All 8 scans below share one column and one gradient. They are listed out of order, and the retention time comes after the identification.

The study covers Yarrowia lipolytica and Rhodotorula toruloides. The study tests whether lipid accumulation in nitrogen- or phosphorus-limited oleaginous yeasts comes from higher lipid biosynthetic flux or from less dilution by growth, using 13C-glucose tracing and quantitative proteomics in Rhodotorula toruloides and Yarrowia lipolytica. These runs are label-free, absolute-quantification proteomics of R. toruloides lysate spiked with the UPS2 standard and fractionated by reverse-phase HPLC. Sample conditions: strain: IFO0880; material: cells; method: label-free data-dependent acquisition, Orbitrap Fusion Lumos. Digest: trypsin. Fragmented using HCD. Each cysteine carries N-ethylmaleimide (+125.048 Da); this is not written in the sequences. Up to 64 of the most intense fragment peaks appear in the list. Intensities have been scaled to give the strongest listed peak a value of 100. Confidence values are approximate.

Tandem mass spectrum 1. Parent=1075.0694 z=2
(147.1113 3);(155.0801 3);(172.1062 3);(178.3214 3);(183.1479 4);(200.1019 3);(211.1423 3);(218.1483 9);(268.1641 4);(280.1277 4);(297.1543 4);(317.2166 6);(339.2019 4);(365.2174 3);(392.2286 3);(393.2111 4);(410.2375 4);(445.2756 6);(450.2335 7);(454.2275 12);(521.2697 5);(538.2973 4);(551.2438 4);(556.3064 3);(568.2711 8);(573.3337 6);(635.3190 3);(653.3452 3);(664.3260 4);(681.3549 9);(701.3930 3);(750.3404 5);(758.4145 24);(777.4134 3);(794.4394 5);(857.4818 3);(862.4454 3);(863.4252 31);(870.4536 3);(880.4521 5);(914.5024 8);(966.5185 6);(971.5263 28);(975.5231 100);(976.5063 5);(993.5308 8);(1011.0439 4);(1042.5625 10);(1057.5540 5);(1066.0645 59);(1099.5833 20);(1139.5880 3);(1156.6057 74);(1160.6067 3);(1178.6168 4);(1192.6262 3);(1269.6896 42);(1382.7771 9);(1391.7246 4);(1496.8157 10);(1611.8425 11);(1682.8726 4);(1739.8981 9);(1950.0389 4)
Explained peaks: 147.1113 [y1], 218.1483 [y2], 317.2166 [y3], 445.2756 [y4], 573.3337 [y5], 701.3930 [y6], 758.4145 [y7], 857.4818 [y8], 914.5024 [y9], 971.5263 [y10], 1042.5625 [y11], 1099.5833 [y12], 1156.6057 [y13], 1269.6896 [y14], 1382.7771 [y15], 1496.8157 [y16], 1611.8425 [y17], 1682.8726 [y18], 1739.8981 [y19], 870.4536 [y19++], 1950.0389 [y21], 975.5231 [y21++], 1011.0439 [y22++], 200.1019 [b2], 297.1543 [b3], 410.2375 [b4], 538.2973 [b6], 880.4521 [b9], 993.5308 [b10], 1178.6168 [b13], 1391.7246 [b16], 556.3064 [y5-NH3], 1139.5880 [y13-NH3], 966.5185 [y21-H2O++], 280.1277 [b3-NH3], 392.2286 [b4-H2O], 393.2111 [b4-NH3], 450.2335 [b5-NH3], 521.2697 [b6-NH3], 635.3190 [b7-H2O], 750.3404 [b8-NH3], 862.4454 [b9-H2O], 863.4252 [b9-NH3], 976.5063 [b10-NH3], 1160.6067 [b13-H2O], 172.1062 [a2], 1066.0645 [precursor-H2O++], 183.1479 [int PL-CO], 211.1423 [int PL], 268.1641 [int PLG], 339.2019 [int APLG], 454.2275 [int PLGAD], 568.2711 [int PLGADN]
Possible peptides:
1. QAPLGADNLLGGAGGVGQQQVAK, probability 99%
RT (min): 62.5

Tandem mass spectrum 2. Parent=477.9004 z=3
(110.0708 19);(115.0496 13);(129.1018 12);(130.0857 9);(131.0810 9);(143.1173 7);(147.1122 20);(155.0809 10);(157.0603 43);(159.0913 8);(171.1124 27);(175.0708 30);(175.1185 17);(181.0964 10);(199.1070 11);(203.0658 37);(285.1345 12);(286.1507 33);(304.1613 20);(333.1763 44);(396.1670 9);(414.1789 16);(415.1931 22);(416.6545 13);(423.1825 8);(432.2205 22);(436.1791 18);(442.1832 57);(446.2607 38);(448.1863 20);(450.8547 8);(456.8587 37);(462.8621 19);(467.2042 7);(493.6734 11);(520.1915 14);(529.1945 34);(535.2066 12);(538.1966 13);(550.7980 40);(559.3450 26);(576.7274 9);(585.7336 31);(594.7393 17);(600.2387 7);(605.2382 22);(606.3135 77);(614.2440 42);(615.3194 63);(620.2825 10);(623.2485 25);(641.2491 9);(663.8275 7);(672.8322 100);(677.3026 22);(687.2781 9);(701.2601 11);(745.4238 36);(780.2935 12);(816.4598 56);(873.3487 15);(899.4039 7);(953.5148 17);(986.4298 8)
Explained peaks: 147.1122 [y1], 333.1763 [y3], 446.2607 [y4], 559.3450 [y5], 745.4238 [y6], 816.4598 [y7], 953.5148 [y8], 550.7980 [y9++], 615.3194 [y10++], 672.8322 [y11++], 203.0658 [b2], 687.2781 [b6], 873.3487 [b7], 986.4298 [b8], 129.1018 [y1-H2O], 130.0857 [y1-NH3], 606.3135 [y10-H2O++], 663.8275 [y11-H2O++], 175.0708 [a2], 143.1173 [int IG-CO], 171.1124 [int IG], 285.1345 [int FH], 396.1670 [int EFH-H2O], 414.1789 [int EFH], 110.0708 [Imm-H], 159.0913 [Imm-W]
Possible peptides:
1. SDEFHAWLIGEK, probability 99%
RT (min): 64.5

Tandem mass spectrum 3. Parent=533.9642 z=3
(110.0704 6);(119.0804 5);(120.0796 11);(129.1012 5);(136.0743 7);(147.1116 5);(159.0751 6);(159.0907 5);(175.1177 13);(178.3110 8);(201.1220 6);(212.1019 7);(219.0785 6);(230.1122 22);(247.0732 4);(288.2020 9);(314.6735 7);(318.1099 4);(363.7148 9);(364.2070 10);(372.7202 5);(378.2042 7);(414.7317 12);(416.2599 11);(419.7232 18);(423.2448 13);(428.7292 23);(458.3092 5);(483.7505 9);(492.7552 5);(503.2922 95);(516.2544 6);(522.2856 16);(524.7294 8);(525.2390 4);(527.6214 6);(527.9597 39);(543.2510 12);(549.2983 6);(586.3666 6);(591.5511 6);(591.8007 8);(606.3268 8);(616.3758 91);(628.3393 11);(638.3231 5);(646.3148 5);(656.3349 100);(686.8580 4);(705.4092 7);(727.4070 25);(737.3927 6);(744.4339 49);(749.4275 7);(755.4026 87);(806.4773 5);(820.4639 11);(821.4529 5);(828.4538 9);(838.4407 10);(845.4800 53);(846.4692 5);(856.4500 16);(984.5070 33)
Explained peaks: 175.1177 [y1], 288.2020 [y2], 416.2599 [y3], 503.2922 [y4], 616.3758 [y5], 744.4339 [y6], 372.7202 [y6++], 845.4800 [y7], 423.2448 [y7++], 543.2510 [b5], 656.3349 [b6], 755.4026 [b7], 378.2042 [b7++], 856.4500 [b8], 428.7292 [b8++], 984.5070 [b9], 492.7552 [b9++], 549.2983 [b10++], 727.4070 [y6-NH3], 363.7148 [y6-H2O++], 364.2070 [y6-NH3++], 828.4538 [y7-NH3], 414.7317 [y7-NH3++], 525.2390 [b5-H2O], 638.3231 [b6-H2O], 737.3927 [b7-H2O], 838.4407 [b8-H2O], 419.7232 [b8-H2O++], 483.7505 [b9-H2O++], 628.3393 [a6], 527.9597 [precursor-H2O+++], 201.1220 [int VT], 212.1019 [int TQ-H2O], 230.1122 [int TQ]
Possible peptides:
1. EREAGLVTQLSQLR, probability 99%
RT (min): 57.6

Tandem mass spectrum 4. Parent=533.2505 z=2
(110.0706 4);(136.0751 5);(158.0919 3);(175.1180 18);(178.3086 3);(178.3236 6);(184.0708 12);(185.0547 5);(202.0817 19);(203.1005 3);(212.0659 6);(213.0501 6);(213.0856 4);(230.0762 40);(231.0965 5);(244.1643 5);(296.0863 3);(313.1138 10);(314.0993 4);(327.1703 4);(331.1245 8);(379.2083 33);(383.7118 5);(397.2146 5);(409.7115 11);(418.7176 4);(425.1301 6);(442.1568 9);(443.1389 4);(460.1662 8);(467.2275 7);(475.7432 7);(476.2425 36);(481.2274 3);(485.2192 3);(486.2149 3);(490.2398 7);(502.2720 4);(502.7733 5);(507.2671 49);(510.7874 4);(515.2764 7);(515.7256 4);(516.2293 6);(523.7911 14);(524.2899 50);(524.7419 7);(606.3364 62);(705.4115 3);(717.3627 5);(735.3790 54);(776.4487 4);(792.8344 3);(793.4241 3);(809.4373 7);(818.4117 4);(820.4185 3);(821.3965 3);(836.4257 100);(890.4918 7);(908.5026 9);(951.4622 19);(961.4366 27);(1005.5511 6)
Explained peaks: 175.1180 [y1], 379.2083 [y3], 507.2671 [y4], 606.3364 [y5], 735.3790 [y6], 836.4257 [y7], 418.7176 [y7++], 951.4622 [y8], 230.0762 [b2], 331.1245 [b3], 460.1662 [b4], 158.0919 [y1-NH3], 490.2398 [y4-NH3], 717.3627 [y6-H2O], 818.4117 [y7-H2O], 409.7115 [y7-H2O++], 467.2275 [y8-H2O++], 212.0659 [b2-H2O], 213.0501 [b2-NH3], 313.1138 [b3-H2O], 314.0993 [b3-NH3], 442.1568 [b4-H2O], 443.1389 [b4-NH3], 202.0817 [a2], 524.7419 [precursor-NH3++], 203.1005 [int TE-CO], 213.0856 [int TE-H2O], 231.0965 [int TE]
Possible peptides:
1. NDTEVQGFR, probability 99%
RT (min): 28.5

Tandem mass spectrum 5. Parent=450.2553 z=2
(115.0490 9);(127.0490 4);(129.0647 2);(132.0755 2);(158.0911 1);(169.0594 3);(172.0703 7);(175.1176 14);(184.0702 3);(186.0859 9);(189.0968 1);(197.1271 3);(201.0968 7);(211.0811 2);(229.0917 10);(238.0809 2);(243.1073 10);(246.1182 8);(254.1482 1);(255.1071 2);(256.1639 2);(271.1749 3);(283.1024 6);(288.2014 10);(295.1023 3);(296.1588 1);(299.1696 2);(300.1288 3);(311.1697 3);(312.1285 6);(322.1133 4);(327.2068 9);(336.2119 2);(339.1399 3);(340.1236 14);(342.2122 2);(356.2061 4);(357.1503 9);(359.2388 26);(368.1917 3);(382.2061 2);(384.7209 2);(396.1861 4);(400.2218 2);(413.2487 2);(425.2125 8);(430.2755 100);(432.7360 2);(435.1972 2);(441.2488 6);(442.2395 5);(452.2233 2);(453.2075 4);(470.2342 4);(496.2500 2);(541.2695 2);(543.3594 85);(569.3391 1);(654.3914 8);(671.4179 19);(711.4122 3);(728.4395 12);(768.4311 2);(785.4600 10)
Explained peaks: 175.1176 [y1], 288.2014 [y2], 359.2388 [y3], 430.2755 [y4], 543.3594 [y5], 671.4179 [y6], 336.2119 [y6++], 728.4395 [y7], 785.4600 [y8], 115.0490 [b2], 172.0703 [b3], 229.0917 [b4], 357.1503 [b5], 470.2342 [b6], 541.2695 [b7], 158.0911 [y1-NH3], 271.1749 [y2-NH3], 342.2122 [y3-NH3], 413.2487 [y4-NH3], 654.3914 [y6-NH3], 711.4122 [y7-NH3], 356.2061 [y7-NH3++], 768.4311 [y8-NH3], 384.7209 [y8-NH3++], 211.0811 [b4-H2O], 339.1399 [b5-H2O], 340.1236 [b5-NH3], 452.2233 [b6-H2O], 453.2075 [b6-NH3], 201.0968 [a4], 442.2395 [a6], 441.2488 [precursor-H2O++], 186.0859 [int GQ], 243.1073 [int GGQ], 256.1639 [int IAA], 299.1696 [int GQI], 300.1288 [int GGGQ]
Possible peptides:
1. GGGGQIAALR, probability 99%
RT (min): 30.8

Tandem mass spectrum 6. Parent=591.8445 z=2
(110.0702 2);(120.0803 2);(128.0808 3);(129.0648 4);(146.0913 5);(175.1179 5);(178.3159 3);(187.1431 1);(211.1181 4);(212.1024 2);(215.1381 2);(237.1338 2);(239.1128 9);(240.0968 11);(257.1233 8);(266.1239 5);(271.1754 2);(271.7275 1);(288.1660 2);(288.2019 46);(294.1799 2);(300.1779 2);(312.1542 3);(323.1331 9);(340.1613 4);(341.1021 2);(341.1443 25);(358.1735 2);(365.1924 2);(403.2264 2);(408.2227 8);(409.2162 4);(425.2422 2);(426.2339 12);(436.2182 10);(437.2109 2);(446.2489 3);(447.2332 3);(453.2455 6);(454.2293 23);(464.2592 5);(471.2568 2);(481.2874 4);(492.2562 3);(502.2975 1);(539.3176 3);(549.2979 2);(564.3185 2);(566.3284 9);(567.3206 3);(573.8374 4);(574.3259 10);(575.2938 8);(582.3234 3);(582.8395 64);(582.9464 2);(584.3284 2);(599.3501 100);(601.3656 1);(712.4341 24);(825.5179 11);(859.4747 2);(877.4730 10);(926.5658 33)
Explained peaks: 175.1179 [y1], 288.2019 [y2], 403.2264 [y3], 502.2975 [y4], 599.3501 [y5], 300.1779 [y5++], 712.4341 [y6], 825.5179 [y7], 926.5658 [y8], 257.1233 [b2], 358.1735 [b3], 471.2568 [b4], 271.1754 [y2-NH3], 582.3234 [y5-NH3], 239.1128 [b2-H2O], 240.0968 [b2-NH3], 340.1613 [b3-H2O], 341.1443 [b3-NH3], 453.2455 [b4-H2O], 454.2293 [b4-NH3], 566.3284 [b5-H2O], 567.3206 [b5-NH3], 877.4730 [b8-H2O], 582.8395 [precursor-H2O++], 187.1431 [int TL-CO], 215.1381 [int TL], 312.1542 [int PVD], 425.2422 [int IPVD]
Possible peptides:
1. QQTLIPVDLR, probability 99%
RT (min): 65.9

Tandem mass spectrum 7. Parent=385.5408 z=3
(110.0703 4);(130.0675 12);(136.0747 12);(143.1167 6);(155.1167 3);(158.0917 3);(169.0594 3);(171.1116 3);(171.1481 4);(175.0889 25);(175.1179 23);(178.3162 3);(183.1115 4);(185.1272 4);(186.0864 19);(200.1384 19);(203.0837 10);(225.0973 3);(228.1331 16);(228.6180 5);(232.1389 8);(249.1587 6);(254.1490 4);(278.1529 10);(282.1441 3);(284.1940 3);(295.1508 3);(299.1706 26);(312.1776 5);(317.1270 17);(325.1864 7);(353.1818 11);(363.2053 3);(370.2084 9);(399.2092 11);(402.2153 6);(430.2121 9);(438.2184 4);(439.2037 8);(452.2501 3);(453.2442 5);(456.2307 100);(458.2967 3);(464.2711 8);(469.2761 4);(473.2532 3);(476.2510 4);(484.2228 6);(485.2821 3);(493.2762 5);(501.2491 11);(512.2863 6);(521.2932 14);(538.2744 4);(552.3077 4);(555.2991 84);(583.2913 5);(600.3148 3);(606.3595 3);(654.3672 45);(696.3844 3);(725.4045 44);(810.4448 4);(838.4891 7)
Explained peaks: 175.1179 [y1], 312.1776 [y2], 399.2092 [y3], 456.2307 [y4], 228.6180 [y4++], 555.2991 [y5], 278.1529 [y5++], 654.3672 [y6], 725.4045 [y7], 363.2053 [y7++], 838.4891 [y8], 512.2863 [y10++], 203.0837 [b2], 317.1270 [b3], 430.2121 [b4], 501.2491 [b5], 600.3148 [b6], 158.0917 [y1-NH3], 295.1508 [y2-NH3], 438.2184 [y4-H2O], 439.2037 [y4-NH3], 538.2744 [y5-NH3], 484.2228 [b5-NH3], 583.2913 [b6-NH3], 175.0889 [a2], 402.2153 [a4], 473.2532 [a5], 143.1167 [int AV-CO], 171.1116 [int AV], 185.1272 [int LA], 186.0864 [int AN], 200.1384 [int NL-CO], 225.0973 [int SH], 228.1331 [int NL], 284.1940 [int LAV], 299.1706 [int ANL], 370.2084 [int ANLA], 110.0703 [Imm-H]
Possible peptides:
1. MANLAVVGSHR, probability 99%
RT (min): 34.8

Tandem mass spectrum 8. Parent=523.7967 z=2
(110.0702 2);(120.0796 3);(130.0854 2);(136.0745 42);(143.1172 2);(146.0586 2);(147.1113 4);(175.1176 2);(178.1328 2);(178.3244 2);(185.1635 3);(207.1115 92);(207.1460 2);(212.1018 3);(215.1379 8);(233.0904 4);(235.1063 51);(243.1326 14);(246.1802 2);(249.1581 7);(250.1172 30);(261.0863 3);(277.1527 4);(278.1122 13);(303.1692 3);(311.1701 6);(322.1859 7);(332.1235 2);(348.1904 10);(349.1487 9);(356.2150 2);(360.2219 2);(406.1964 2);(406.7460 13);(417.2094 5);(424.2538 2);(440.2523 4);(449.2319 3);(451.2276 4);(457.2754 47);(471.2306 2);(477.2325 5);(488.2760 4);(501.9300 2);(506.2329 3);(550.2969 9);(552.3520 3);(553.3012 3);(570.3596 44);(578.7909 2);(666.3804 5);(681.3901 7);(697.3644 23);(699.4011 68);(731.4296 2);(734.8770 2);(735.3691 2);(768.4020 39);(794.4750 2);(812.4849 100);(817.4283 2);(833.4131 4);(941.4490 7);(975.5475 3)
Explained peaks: 147.1113 [y1], 246.1802 [y2], 360.2219 [y3], 457.2754 [y4], 570.3596 [y5], 699.4011 [y6], 812.4849 [y7], 406.7460 [y7++], 975.5475 [y8], 488.2760 [y8++], 235.1063 [b2], 348.1904 [b3], 477.2325 [b4], 130.0854 [y1-NH3], 440.2523 [y4-NH3], 681.3901 [y6-H2O], 794.4750 [y7-H2O], 207.1115 [a2], 212.1018 [int PN], 215.1379 [int LE-CO], 243.1326 [int LE], 249.1581 [int YL-CO], 277.1527 [int YL], 311.1701 [int PNV], 356.2150 [int LEL], 406.1964 [int YLE], 424.2538 [int LPNV], 136.0745 [Imm-Y]
Possible peptides:
1. AYLELPNVK, probability 99%
Likely also present: NYAFVEFR (2+, m/z 523.26): 175.1176 [y1], 278.1122 [b2], 322.1859 [y2], 349.1487 [b3], 451.2276 [y3], 550.2969 [y4], 697.3644 [y5], 768.4020 [y6]
RT (min): 59.4